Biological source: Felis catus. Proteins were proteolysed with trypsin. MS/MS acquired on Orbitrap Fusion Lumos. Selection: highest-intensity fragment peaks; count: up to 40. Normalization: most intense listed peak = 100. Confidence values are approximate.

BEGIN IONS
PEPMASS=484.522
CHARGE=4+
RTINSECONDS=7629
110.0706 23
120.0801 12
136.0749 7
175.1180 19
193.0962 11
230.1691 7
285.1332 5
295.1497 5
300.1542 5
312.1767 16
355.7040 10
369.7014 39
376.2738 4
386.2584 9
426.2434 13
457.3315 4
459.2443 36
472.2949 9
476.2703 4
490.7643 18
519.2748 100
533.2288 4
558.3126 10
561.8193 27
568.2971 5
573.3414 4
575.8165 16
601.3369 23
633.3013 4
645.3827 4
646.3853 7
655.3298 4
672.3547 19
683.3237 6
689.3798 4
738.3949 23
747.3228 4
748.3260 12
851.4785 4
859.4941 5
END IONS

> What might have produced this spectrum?
(+229.16)-LEEHLEGIINVFHR - 99%

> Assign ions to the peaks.
519.2748: b7(2+) | 369.7014: b4(2+) | 459.2443: y3 | 738.3949: b4 | 601.3369: b3 | 110.0706: H immonium | 672.3547: y5 | 175.1180: y1 | 490.7643: b6(2+) | 575.8165: b8(2+) | 312.1767: y2 | 426.2434: b5(2+) | 120.0801: F immonium | 558.3126: y4 | 472.2949: b2 | 230.1691: whole tag | 285.1332: internal FH | 300.1542: internal LEG | 295.1497: y2-17 | 573.3414: a3 | 655.3298: y5-17 | 851.4785: b5 | 689.3798: b10(2+)

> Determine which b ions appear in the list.
b2, b3, b4, b5, b6, b7, b8 and b10.

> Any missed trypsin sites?
There are none.